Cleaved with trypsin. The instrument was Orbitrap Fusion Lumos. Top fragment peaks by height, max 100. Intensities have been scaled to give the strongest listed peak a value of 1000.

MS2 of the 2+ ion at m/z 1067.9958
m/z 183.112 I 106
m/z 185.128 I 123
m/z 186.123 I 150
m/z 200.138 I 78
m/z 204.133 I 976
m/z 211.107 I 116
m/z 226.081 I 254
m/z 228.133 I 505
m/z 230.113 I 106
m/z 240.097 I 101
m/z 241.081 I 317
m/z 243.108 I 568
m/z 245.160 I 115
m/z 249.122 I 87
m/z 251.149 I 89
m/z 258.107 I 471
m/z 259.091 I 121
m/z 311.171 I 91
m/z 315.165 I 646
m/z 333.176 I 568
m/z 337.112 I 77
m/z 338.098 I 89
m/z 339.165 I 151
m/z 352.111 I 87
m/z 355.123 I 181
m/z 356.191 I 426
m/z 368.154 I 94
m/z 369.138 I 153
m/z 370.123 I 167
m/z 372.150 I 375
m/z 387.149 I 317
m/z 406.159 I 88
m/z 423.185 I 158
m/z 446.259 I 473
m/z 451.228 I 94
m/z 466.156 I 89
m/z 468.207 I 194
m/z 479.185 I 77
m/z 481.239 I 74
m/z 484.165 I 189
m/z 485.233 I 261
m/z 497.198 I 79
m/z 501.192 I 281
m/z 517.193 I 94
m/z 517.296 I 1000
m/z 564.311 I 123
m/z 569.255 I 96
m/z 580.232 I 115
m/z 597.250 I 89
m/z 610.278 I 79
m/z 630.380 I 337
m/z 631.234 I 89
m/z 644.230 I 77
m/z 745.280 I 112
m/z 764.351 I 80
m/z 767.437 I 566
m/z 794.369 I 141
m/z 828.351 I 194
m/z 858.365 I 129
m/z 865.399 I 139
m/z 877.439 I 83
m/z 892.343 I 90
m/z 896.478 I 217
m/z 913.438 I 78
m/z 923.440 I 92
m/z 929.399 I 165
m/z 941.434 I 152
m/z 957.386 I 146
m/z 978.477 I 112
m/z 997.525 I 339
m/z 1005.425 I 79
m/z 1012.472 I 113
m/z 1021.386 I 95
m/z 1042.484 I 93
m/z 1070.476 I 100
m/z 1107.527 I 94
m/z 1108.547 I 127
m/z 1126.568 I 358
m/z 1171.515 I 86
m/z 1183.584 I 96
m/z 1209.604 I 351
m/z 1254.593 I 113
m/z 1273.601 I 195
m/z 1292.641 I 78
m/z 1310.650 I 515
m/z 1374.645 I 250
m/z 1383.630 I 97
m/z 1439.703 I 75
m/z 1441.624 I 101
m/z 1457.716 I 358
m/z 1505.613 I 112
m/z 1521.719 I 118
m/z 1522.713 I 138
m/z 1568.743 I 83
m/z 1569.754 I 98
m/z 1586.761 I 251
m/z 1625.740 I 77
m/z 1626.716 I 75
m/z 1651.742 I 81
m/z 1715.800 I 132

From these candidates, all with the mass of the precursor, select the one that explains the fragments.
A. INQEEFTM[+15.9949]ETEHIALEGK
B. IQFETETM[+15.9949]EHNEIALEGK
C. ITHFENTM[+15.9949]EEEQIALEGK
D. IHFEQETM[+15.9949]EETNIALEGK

Candidate A: INQEEFTM[+15.9949]ETEHIALEGK. The number of matched b and y ions is 16 for A, 6 for B, 6 for C and 7 for D.

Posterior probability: 0.99
Annotation: y2 at 204.133; y3 at 333.176; y4 at 446.259; y5 at 517.296; y6 at 630.380; y7 at 767.437; y8 at 896.478; y9 at 997.525; y10 at 1126.568; y11 at 1273.601; y12 at 1374.645; y13 at 1521.719; b2 at 228.133; b3 at 356.191; b4 at 485.233; b12 at 1505.613; y2-H2O at 186.123; y3-H2O at 315.165; y11-CH4SO at 1209.604; y12-CH4SO at 1310.650; y13-CH4SO at 1457.716; y14-CH4SO at 1586.761; y15-CH4SO at 1715.800; b2-NH3 at 211.107; b3-NH3 at 339.165; b4-NH3 at 468.207; b5-NH3 at 597.250; b12-CH4SO at 1441.624; b14-CH4SO at 1625.740; a2 at 200.138; IA internal at 185.128; QE-CO internal at 230.113; QE-H2O internal at 240.097; EE-H2O internal at 241.081; NQ internal at 243.108; FT internal at 249.122; HI internal at 251.149; QE internal at 258.107; EE internal at 259.091; TEH internal at 368.154; QEE-H2O internal at 369.138; NQE internal at 372.150; QEE internal at 387.149; EEF internal at 406.159; EHIA internal at 451.228; TEHI internal at 481.239; ETEH internal at 497.198; NQEE internal at 501.192; y13 M+1 at 1522.713